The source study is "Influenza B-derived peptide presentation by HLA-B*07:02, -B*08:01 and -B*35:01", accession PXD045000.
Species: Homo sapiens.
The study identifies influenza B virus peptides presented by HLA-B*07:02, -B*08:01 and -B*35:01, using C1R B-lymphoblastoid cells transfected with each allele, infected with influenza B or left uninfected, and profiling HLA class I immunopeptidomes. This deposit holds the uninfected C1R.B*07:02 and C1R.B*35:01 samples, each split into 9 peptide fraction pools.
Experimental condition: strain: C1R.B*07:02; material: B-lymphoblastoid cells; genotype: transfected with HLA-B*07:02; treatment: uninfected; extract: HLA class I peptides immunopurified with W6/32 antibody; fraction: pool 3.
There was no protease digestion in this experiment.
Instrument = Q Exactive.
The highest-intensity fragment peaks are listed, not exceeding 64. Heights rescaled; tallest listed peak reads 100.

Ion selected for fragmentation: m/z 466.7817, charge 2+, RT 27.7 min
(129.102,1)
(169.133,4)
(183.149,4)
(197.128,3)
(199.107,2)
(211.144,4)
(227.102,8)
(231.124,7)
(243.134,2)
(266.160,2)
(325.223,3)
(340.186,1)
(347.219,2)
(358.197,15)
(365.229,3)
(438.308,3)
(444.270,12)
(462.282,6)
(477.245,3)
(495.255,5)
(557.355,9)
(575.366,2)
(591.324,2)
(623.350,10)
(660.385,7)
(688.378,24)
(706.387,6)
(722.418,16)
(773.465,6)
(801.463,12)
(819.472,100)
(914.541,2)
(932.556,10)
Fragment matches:
* 169.13 = internal-PV-CO
* 183.15 = a2
* 197.13 = internal-PV
* 199.11 = internal-PE-CO
* 211.14 = b2
* 227.10 = internal-PE
* 243.13 = y2-H2O
* 266.16 = internal-KH
* 325.22 = internal-PVK
* 340.19 = y3-H2O
* 358.20 = y3
* 365.23 = internal-VKH
* 438.31 = b4
* 462.28 = internal-PVKH
* 477.25 = y4-H2O
* 495.26 = y4
* 557.36 = b5-H2O
* 575.37 = b5
* 623.35 = y5
* 688.38 = internal-PVKHPE
* 722.42 = y6
* 773.47 = a7
* 801.46 = b7
* 819.47 = y7
* 932.56 = parent
Interpretation: LPVKHPEL 99%
Precursor error: -0.3 ppm; Intensity explained: 87%; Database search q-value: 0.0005; Measured neutral mass: 931.549 Da; Order not fixed by the main ion series: P6-E7